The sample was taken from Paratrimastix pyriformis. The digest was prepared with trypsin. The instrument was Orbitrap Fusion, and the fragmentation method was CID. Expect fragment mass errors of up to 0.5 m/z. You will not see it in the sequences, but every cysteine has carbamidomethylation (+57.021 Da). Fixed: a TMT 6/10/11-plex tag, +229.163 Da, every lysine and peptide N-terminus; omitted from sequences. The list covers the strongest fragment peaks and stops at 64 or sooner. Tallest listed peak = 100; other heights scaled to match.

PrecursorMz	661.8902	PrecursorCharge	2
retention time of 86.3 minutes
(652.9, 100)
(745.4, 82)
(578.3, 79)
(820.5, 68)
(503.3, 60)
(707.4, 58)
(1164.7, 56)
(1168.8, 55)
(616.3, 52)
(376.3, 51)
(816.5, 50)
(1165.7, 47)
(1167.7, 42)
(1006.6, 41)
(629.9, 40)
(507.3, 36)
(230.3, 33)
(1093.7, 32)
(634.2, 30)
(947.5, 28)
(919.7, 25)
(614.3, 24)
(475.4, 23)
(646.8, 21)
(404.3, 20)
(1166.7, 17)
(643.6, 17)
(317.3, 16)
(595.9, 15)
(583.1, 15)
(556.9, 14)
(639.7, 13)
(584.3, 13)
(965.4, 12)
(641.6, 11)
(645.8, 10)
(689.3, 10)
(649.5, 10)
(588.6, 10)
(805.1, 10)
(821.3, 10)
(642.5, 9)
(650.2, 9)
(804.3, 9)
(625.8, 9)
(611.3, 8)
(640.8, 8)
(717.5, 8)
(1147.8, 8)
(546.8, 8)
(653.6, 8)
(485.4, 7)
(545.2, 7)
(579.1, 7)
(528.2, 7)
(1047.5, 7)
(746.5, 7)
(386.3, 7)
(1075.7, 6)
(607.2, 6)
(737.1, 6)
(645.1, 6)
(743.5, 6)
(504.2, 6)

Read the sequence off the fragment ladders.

Taking the precursor at m/z 661.8902 with its charge of 2+, we get a neutral mass of 1321.766 Da.

y ions: C-terminus first, starting mass water plus a proton (19.018):
y1 376.3: +357.3 = K(+229.16)
y2 507.3: +131.0 = M
y3 578.3: +71.0 = A
y4 707.4: +129.1 = E
y5 820.5: +113.1 = L/I
y(n) 1006.6: +186.1 = a gap, perhaps W, or A + D, or E + G, or S + V
Subtract the last y ion from the whole peptide (MH+): 316.2 = S with the terminal +229.16

b series from the N-terminal end, starting value H+ (1.007):
b1 317.3: +316.3 = S with the terminal +229.16
b2 404.3: +87.0 = S
b3 503.3: +99.0 = V
b4 616.3: +113.0 = L/I
b5 745.4: +129.1 = E
b6 816.5: +71.1 = A
b7 947.5: +131.0 = M
Final b -> MH+ less water: 357.3 = K(+229.16)

The matched peptide reads SSVIEAMK and has a calculated mass of 1321.768 Da. These steps cannot tell L from I.

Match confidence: firm, 99%
Interpreted peaks: 317.3 -> b1; 376.3 -> y1; 386.3 -> b2-H2O; 404.3 -> b2; 475.4 -> a3; 485.4 -> b3-H2O; 503.3 -> b3; 504.2 -> b3 M+1; 507.3 -> y2; 578.3 -> y3; 616.3 -> b4; 652.9 -> p-H2O++; 689.3 -> y4-H2O; 707.4 -> y4; 717.5 -> a5; 745.4 -> b5; 746.5 -> b5 M+1; 816.5 -> b6; 820.5 -> y5; 821.3 -> y5 M+1; 947.5 -> b7; 1006.6 -> y7